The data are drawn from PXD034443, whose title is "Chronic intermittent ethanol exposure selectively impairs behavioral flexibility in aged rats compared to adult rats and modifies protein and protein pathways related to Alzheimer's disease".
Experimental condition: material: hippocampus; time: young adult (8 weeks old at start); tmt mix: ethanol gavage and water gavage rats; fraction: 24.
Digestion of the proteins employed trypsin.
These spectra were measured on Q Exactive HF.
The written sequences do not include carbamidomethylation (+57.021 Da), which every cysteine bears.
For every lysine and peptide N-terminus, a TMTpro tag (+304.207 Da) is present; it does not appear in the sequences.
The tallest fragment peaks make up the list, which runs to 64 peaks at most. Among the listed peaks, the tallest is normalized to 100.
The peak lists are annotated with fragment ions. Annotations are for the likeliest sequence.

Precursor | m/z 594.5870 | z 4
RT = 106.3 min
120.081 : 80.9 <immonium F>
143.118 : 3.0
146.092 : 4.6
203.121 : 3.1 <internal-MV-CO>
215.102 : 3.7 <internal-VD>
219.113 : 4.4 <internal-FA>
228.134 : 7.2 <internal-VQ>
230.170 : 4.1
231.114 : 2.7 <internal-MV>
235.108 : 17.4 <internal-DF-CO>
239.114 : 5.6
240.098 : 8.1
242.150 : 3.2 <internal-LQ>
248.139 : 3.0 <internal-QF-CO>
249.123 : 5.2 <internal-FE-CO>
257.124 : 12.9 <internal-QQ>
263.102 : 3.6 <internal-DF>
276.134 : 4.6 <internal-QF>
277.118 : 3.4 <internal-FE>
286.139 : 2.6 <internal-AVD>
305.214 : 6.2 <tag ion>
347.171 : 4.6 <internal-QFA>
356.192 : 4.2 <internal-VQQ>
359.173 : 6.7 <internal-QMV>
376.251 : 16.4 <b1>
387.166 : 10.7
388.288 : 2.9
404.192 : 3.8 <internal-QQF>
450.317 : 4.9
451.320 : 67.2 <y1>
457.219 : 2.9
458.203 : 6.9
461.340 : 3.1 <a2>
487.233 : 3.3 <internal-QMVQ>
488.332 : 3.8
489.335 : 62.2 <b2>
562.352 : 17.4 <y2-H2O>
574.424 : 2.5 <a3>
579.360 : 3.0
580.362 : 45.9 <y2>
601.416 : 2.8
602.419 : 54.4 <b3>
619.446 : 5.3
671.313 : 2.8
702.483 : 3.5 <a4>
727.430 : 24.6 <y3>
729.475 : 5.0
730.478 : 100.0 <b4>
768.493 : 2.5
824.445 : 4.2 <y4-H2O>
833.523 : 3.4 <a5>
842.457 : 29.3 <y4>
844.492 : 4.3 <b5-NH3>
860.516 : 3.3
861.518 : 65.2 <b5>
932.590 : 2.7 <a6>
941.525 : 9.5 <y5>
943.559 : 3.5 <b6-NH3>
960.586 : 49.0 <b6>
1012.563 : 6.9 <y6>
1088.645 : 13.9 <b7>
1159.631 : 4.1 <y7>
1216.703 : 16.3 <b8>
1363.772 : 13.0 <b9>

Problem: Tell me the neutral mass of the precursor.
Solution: The value is 2374.319 Da, the product of (m/z − 1.00728) and 4.

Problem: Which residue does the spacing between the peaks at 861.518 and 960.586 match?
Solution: The gap amounts to 99.068; the matching residue is valine (V) at residue mass 99.068.

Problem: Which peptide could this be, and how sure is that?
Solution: ALLQMVQQFAVDFEK (99%)